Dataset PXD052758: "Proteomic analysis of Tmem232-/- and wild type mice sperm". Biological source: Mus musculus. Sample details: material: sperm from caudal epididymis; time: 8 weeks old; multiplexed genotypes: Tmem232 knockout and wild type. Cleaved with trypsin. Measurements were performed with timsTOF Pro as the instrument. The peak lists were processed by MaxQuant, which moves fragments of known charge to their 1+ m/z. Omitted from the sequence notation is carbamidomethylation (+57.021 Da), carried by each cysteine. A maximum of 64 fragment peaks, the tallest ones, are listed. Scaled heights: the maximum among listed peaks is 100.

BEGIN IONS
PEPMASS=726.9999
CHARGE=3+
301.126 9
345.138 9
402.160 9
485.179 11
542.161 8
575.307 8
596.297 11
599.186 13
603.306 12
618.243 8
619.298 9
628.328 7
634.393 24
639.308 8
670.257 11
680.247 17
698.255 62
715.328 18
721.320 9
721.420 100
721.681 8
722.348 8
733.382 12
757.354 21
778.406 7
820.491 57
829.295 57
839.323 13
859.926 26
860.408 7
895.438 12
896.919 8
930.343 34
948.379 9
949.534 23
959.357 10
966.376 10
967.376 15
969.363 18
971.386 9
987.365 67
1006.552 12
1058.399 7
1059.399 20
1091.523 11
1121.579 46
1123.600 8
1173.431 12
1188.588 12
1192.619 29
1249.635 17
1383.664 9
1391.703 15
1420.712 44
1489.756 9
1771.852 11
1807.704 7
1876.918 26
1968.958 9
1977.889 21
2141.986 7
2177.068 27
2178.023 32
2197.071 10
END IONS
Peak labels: y6+ = 721.420; b9+ = 987.365; b6+ = 698.255; b7+ = 829.295; y7+ = 820.491; y10+ = 1121.579; b8+ = 930.343; y11+ = 1192.619; y5+ = 634.393; y8+ = 949.534; b9-H2O+ = 969.363; y12+ = 1249.635; b13++ = 680.247; b5+ = 599.186; b11+ = 1173.431; y9+ = 1006.552; a6+ = 670.257; b9-H2O++ = 485.179; parent-NH3+++ = 721.320; int. TGAN(deam) = 345.138; b4+ = 542.161; b10+ = 1058.399
Peptide: CEHDGVMTGAN(deam)GEVSFINIK
Reliability: 99%
Mods: deamidation on N11
Formula: C91H143N25O33S2
Monoisotopic mass: 2177.9722 Da
Matched intensity: 54%
Bonds covered: 12 of 19
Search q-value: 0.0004
Protein: Eukaryotic translation initiation factor 3 subunit D (Eif3d, O70194)
Residues: 375-394
Taxon: Mus musculus
Measured neutral mass: 2177.978 Da
Residues whose order the peaks leave open: C1-D4, F16-K20